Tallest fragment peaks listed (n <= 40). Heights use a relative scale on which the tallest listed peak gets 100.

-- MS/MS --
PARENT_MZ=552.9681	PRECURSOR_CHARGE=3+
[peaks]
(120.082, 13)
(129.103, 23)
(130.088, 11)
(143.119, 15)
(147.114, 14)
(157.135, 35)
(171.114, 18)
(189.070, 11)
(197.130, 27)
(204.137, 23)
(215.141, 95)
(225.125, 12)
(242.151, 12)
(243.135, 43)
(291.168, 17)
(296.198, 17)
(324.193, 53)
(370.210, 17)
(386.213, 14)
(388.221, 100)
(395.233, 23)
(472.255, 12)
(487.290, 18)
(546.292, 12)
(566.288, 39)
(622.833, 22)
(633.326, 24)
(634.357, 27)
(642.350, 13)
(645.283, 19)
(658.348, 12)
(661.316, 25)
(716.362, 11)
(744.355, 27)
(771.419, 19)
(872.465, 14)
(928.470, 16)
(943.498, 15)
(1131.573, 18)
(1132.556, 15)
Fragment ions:
147.114	y_1
204.137	y_2
291.168	y_3
388.221	y_4
487.290	y_5
634.357	y_6
771.419	y_7
386.213	y_7²⁺
872.465	y_8
943.498	y_9
472.255	y_9²⁺
1131.573	y_11
566.288	y_11²⁺
622.833	y_12²⁺
658.348	y_13²⁺
243.135	b_2
129.103	y_1-H2O
130.088	y_1-NH3
370.210	y_4-H2O
225.125	b_2-H2O
324.193	b_3-H2O
395.233	b_4-H2O
215.141	a_2
143.119	internal-VA-CO
171.114	internal-VA
189.070	internal-GM
197.130	internal-VP
242.151	internal-AIG
120.082	imm. F
Top hit: ELVAIGMATHFVPSGK
Match probability: 99%
Modified residues: none
Formula: C75H121N19O21S
Calculated monoisotopic mass: 1655.8705 Da
Bonds covered: 13 of 15
Neutral mass: 1655.882 Da
Residues whose order the peaks leave open: E1-L2, G6-M7

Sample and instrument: The analysed material came from Arabidopsis thaliana. Experimental condition: strain: Col-0; genotype: wild type; material: seedlings (cotyledons); treatment: lincomycin; time: 6 days after sowing; extract: soluble protein fraction. For digestion, trypsin was used. These spectra were measured on Q Exactive.